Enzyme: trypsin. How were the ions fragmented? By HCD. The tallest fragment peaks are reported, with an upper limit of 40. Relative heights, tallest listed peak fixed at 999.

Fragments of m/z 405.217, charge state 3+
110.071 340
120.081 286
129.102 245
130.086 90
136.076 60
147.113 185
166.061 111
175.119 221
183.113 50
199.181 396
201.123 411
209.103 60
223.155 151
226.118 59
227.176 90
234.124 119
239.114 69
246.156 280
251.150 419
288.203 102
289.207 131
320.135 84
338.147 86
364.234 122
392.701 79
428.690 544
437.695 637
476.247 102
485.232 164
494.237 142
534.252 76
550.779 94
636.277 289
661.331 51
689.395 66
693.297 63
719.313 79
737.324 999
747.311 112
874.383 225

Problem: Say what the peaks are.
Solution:
175.119,y1 +R
246.156,y2 +A
476.247,y4 +TE
636.277,y5 +C(+57.02)
737.324,y6 +T
874.383,y7 +H
437.695,y7(2+)
494.237,y8(2+) +L
550.779,y9(2+) +L
227.176,b2 +LL
719.313,y6-H2O
428.690,y7-H2O(2+)
485.232,y8-H2O(2+)
199.181,a2
223.155,LH-CO internal
239.114,HT internal
251.150,LH internal
364.234,LLH internal
110.071,imm H

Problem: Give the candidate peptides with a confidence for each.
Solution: LLLHTC(+57.02)TEAR [99%]

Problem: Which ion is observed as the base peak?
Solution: It is y6 at m/z 737.324: the last 6 residues (TCTEAR), charge 1+.

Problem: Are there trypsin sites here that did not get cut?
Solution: None were missed.